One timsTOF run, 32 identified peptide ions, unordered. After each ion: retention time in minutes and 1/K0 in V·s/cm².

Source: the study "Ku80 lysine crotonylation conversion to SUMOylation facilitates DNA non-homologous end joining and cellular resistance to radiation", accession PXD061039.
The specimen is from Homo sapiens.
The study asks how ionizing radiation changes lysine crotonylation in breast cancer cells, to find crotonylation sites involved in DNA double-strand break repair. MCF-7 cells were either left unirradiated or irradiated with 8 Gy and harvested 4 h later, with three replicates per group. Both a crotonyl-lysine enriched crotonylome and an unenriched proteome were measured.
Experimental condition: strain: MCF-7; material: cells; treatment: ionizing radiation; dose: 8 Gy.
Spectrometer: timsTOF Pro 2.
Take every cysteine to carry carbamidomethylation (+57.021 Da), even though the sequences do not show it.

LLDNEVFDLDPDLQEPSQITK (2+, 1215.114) RT 74.3 min; 1/K0 = 1.283
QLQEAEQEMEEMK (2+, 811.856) RT 28.2 min; 1/K0 = 1.052
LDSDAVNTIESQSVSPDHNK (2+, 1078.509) RT 26.4 min; 1/K0 = 1.205
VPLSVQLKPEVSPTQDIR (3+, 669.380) RT 42.1 min; 1/K0 = 0.919
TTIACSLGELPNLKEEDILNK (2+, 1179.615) RT 60.4 min; 1/K0 = 1.302
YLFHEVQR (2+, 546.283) RT 12.3 min; 1/K0 = 0.886
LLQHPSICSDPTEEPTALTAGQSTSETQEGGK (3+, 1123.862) RT 35.7 min; 1/K0 = 1.069
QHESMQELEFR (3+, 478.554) RT 18.5 min; 1/K0 = 0.779
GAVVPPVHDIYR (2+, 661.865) RT 25.1 min; 1/K0 = 1.006
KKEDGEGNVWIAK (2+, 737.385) RT 7.7 min; 1/K0 = 0.990
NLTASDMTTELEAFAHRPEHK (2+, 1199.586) RT 46.5 min; 1/K0 = 1.335
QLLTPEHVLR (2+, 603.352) RT 24.7 min; 1/K0 = 0.940
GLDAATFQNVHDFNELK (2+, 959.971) RT 45.5 min; 1/K0 = 1.248
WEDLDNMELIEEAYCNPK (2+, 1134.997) RT 69.1 min; 1/K0 = 1.259
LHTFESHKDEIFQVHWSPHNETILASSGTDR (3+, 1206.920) RT 39.4 min; 1/K0 = 1.132
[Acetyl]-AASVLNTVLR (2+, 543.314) RT 73.2 min; 1/K0 = 0.898
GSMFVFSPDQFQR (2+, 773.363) RT 59.1 min; 1/K0 = 1.026
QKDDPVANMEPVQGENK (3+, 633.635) RT 15.2 min; 1/K0 = 0.829
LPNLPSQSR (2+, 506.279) RT 15.7 min; 1/K0 = 0.825
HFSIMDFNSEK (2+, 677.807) RT 34.7 min; 1/K0 = 0.978
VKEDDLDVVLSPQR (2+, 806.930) RT 32.6 min; 1/K0 = 1.075
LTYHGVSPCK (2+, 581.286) RT 7.2 min; 1/K0 = 0.902
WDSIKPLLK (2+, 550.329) RT 29.8 min; 1/K0 = 0.938
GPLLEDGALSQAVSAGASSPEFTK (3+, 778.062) RT 59.4 min; 1/K0 = 1.037
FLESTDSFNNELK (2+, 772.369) RT 38.8 min; 1/K0 = 1.022
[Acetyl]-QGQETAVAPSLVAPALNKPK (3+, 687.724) RT 38.4 min; 1/K0 = 1.031
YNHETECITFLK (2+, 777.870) RT 25.7 min; 1/K0 = 1.061
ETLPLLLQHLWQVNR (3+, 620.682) RT 77.7 min; 1/K0 = 0.883
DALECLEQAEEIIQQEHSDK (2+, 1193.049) RT 69.5 min; 1/K0 = 1.285
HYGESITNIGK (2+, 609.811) RT 10.9 min; 1/K0 = 0.930
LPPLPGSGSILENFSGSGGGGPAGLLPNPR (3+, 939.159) RT 79.5 min; 1/K0 = 0.995
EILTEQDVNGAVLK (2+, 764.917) RT 38.5 min; 1/K0 = 1.054